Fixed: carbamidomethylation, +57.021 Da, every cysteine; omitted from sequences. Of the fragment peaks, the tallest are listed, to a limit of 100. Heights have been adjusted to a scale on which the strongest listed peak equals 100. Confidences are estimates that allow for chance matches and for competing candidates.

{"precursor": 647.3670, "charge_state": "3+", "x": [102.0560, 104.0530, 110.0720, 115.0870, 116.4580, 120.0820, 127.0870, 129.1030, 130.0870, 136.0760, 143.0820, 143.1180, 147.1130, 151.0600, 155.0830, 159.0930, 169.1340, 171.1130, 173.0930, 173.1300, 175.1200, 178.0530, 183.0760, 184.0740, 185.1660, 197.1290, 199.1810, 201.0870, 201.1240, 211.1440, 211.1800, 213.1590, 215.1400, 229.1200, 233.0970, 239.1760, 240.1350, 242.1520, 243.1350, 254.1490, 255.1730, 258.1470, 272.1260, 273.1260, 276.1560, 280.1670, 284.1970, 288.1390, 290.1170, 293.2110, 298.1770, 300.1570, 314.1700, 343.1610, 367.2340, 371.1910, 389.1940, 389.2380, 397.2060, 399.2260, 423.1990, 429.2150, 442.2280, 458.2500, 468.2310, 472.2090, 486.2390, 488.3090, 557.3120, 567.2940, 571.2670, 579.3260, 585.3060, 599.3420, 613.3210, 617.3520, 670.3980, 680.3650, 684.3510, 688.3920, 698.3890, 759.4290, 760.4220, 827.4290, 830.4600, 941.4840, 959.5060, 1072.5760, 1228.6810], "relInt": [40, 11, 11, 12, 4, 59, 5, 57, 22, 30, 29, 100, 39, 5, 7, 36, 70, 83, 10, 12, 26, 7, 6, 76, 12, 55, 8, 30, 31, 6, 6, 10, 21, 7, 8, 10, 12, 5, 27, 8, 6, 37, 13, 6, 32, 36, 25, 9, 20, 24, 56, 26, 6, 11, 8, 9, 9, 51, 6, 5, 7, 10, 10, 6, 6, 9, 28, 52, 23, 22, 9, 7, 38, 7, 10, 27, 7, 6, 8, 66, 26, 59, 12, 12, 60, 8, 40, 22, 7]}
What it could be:
1. GLLPVTMGVIEAAAEVLEK: 0.99
PTMs: none
Error: +4.7 ppm
Protein: Ubiquitin-like 1-activating enzyme E1A (NCU09006, U9W3H6)
Position in protein: 382-400
Taxon: Neurospora crassa
Annotation:
imm. E 102.0560
imm. M 104.0530
y1-H2O 129.1030
y1-NH3 130.0870
a2 143.1180
y1 147.1130
b2 171.1130
y2-H2O 258.1470
internal EAA 272.1260
y2 276.1560
internal PVT-H2O 280.1670
b3 284.1970
internal MGV 288.1390
internal TMG 290.1170
internal PVT 298.1770
internal AEV 300.1570
internal IEA 314.1700
internal EAAA 343.1610
internal AAEV 371.1910
y3 389.2380
internal GVIE 399.2260
internal PVTM 429.2150
internal PVTMG 486.2390
y4 488.3090
internal PVTMGV 585.3060
y5-H2O 599.3420
y5 617.3520
y13 2+ 680.3650
y6 688.3920
y7 759.4290
y8 830.4600
y9 959.5060
y12 1228.6810

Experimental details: Biological source: Neurospora crassa. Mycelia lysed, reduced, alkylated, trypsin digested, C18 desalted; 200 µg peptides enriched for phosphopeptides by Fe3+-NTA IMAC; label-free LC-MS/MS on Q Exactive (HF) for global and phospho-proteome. Sample conditions: strain: FGSC 2489; genotype: wild type; medium: Vogel's salts, pre-grown on 2% sucrose; treatment: D-xylose; dose: 2 mM; time: 2 minute. The proteins were cleaved with trypsin.